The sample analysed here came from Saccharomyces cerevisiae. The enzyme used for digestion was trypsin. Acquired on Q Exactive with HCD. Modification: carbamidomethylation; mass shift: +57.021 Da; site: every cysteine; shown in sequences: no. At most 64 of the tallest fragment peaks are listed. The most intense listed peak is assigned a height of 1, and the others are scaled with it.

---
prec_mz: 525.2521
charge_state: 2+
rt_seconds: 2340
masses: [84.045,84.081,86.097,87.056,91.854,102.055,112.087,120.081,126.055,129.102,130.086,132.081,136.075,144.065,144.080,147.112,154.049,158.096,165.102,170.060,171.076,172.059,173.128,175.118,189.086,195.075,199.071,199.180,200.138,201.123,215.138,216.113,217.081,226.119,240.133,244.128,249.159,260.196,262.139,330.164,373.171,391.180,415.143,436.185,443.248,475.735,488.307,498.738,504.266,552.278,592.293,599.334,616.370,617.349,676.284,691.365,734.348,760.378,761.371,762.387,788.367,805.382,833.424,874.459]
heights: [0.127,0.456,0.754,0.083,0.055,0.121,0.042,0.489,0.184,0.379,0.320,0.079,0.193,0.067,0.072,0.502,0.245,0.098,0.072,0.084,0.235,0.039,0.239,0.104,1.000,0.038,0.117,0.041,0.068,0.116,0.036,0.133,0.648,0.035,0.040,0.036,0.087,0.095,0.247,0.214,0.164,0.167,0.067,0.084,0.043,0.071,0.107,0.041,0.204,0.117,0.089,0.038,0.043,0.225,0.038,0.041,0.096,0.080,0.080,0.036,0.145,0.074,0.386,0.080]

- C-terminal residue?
  Lysine, written K.

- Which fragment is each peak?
  a2: 189.086
immonium L/I: 86.097
b2: 217.081
y1: 147.112
immonium K-NH3: 84.081
y7: 833.424
y1-H2O: 129.102
y1-NH3: 130.086
y2: 262.139
y5: 617.349
int. SEL: 330.164
y4: 504.266
y3: 391.180
y3-H2O: 373.171
b7: 788.367
immonium E-H2O: 84.045
immonium E: 102.055
b2-H2O: 199.071
b4-H2O: 415.143
int. SELL: 443.248
y5-H2O: 599.334
y2-H2O: 244.128

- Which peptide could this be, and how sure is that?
  * SESELLEDK - firm, 99%

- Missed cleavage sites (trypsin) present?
  None.

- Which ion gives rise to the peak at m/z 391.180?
  At m/z 391.180 the ion is y3, which denotes the last 3 residues (EDK), charge 1+.

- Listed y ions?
  y1, y2, y3, y4, y5 and y7.

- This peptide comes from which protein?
  Apurinic-apyrimidinic endonuclease 1 (APN1, P22936), residues 297 to 305.